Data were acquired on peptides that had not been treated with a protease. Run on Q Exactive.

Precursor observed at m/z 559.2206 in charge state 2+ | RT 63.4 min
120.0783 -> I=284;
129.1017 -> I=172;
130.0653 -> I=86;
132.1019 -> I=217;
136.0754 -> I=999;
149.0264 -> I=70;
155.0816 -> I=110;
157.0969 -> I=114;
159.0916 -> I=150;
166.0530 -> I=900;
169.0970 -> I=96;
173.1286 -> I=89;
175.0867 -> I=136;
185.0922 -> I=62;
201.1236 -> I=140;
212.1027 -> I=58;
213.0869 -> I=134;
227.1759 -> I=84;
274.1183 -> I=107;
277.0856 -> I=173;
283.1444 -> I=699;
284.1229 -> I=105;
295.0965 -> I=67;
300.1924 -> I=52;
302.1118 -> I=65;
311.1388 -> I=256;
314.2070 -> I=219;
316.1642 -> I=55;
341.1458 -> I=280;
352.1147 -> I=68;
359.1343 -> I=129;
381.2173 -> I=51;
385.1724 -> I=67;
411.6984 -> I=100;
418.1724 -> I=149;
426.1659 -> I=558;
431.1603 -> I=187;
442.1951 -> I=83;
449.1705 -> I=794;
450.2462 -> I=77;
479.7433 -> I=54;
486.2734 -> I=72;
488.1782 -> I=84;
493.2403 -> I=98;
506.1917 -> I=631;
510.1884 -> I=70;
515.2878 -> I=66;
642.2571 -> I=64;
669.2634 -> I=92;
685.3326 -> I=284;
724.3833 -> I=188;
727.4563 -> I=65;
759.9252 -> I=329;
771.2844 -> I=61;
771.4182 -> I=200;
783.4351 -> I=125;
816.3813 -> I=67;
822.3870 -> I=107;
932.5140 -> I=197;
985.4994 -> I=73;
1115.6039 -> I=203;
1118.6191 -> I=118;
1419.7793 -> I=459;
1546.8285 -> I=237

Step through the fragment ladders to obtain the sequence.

For precursor m/z 559.2206 and charge 2+: neutral mass 1116.427 Da.

In the y series, reading runs from the C-terminus and begins at water plus a proton (19.018):
y1 166.0530: +147.0352 = M(+15.99)
y2 295.0965: +129.0435 = E
y3 352.1147: +57.0182 = G
y4 449.1705: +97.0558 = P
y5 506.1917: +57.0212 = G
Gap from the last y ion to MH+: 611.24 = a gap, left open

b series from the N-terminal end, starting value H+ (1.007):
b2 311.1388: +310.1315 = perhaps F + Y (order unknown)
b3 426.1659: +115.0271 = D
b5 669.2634: +243.0975 = perhaps D + Q, or E + N, or G + W (order unknown)

The complement of y 506.1917 lies 186.08 from b 426.1659: W

Sequence with mass gaps: <310.1315>DWGPGEM(+15.99).

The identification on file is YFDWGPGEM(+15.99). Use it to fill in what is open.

310.1315: YF, 310.132 by calculation
Total: 1116.422 Da calculated, 1116.427 Da from the precursor.

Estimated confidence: 99%
Peak assignments:
120.0783 → Imm-F
136.0754 → Imm-Y
155.0816 → GP internal
159.0916 → Imm-W
166.0530 → y1+
212.1027 → GPG internal
274.1183 → DW-CO internal
277.0856 → y2-H2O+
283.1444 → a2+
284.1229 → PGE internal
295.0965 → y2+
302.1118 → DW internal
311.1388 → b2+
341.1458 → GPGE internal
352.1147 → y3+
359.1343 → DWG internal
385.1724 → y4-CH4SO+
426.1659 → b3+
431.1603 → y4-H2O+
442.1951 → y5-CH4SO+
449.1705 → y4+
488.1782 → y5-H2O+
506.1917 → y5+
669.2634 → b5+